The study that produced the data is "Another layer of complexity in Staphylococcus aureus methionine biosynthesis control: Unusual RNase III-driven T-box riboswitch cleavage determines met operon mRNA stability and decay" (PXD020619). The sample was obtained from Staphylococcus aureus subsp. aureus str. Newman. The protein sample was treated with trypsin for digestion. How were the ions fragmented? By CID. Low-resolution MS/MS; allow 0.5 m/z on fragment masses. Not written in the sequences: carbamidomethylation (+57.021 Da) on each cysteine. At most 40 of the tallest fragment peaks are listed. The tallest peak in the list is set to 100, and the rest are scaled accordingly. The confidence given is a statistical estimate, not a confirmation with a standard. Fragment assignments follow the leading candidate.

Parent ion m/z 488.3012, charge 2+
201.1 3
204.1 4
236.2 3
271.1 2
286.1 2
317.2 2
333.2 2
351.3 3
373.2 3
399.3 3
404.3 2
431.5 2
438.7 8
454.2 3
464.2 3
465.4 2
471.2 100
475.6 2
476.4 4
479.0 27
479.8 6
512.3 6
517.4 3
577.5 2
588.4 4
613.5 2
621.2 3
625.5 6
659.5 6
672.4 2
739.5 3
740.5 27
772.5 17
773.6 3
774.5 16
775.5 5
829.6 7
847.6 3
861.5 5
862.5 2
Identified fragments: parent-H2O++ at 479.0 | y6 at 740.5 | b7-NH3 at 774.5 | y7++ at 438.7 | y5 at 625.5 | b6-NH3 at 659.5 | y4 at 512.3 | b7-NH3 M+1 at 775.5 | y3 at 399.3 | b3 at 351.3 | b2 at 236.2 | b4 at 464.2 | b5 at 577.5
Plausible peptides:
  VK(+8.01)DIIVDR(+10.01), confident, 99%
Mods: a heavy SILAC label on K2 and a heavy SILAC label on R8; Formula: C30[13C]12H76N6[15N]6O13; Precursor mass error: -0.1 ppm; Explained intensity: 37%; Cleavages seen: 5 of 7; Source protein: Acyl carrier protein (acpP, A6QGD2); Taxon: Staphylococcus aureus; Order not fixed by the main ion series: V6-R8